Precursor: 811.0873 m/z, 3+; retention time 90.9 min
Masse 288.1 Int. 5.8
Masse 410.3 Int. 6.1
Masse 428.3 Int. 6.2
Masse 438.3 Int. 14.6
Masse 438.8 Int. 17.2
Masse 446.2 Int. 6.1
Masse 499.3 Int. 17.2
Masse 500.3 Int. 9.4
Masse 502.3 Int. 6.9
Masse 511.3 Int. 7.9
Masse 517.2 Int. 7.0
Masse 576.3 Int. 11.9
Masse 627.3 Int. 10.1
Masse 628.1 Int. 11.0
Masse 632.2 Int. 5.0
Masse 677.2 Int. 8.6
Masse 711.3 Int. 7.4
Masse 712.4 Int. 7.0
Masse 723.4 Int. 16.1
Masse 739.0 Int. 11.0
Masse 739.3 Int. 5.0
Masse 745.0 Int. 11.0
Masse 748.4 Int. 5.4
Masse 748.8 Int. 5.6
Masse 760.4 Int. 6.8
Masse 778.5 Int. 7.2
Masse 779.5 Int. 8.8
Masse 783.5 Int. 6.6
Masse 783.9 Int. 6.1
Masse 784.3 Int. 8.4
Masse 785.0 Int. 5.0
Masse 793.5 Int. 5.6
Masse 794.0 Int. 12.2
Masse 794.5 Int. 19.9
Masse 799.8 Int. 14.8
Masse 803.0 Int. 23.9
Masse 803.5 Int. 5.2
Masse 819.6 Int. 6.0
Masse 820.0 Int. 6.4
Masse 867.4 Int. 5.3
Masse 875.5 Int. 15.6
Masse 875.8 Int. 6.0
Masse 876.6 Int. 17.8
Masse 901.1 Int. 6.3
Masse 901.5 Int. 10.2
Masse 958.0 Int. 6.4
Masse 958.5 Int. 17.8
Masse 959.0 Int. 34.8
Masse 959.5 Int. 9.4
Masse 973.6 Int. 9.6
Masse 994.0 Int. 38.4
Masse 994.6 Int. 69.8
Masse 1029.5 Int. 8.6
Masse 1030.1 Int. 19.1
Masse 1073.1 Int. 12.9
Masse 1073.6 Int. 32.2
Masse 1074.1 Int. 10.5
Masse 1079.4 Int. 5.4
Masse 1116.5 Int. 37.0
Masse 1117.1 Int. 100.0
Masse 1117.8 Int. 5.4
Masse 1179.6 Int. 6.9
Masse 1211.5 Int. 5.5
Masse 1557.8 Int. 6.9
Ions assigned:
511.3 → y5+
778.5 → y8+ +PVA
875.5 → y9+ +P
438.3 → y9++
502.3 → y10++ +K
627.3 → y12++ +SY
677.2 → y13++ +V
783.5 → y16++ +AAA
958.5 → y19++ +DYA
1029.5 → y21++ +AA
1073.1 → y22++ +S
1116.5 → y23++ +S
288.1 → b3+ +SLS
446.2 → b5+ +SA
517.2 → b6+ +A
632.2 → b7+ +D
1079.4 → b12+
875.8 → b18++
760.4 → y8-H2O+
428.3 → b5-H2O+
499.3 → b6-H2O+ or y15+++
739.0 → y15-H2O++ or y23-NH3+++
Interpretation: SLSSAADYAAAAVSYKPPVAPAAPR
Estimated confidence: very strong, 99%
Mods: none
Chemical formula: C109H171N29O34
Error: -5.9 ppm
Bond coverage: 14 of 24
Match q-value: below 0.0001
Protein: RanBP2-type domain-containing protein (AB1Y20_002704, A0AB34JA39)
Taxon: Prymnesium parvum
Residues the ladder does not order: S1-L2, Y8-A9, S14-Y15, V19-A20, P21-R25

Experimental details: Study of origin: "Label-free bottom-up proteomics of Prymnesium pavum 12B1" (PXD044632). The material is from Prymnesium parvum. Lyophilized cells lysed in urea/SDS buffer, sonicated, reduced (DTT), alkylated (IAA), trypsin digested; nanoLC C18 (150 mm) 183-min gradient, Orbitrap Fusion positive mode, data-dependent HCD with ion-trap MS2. Enzymatic digestion was performed using trypsin. How were the spectra acquired? On Orbitrap Fusion, using CID. The fragment scans are low resolution (about ±0.5 m/z).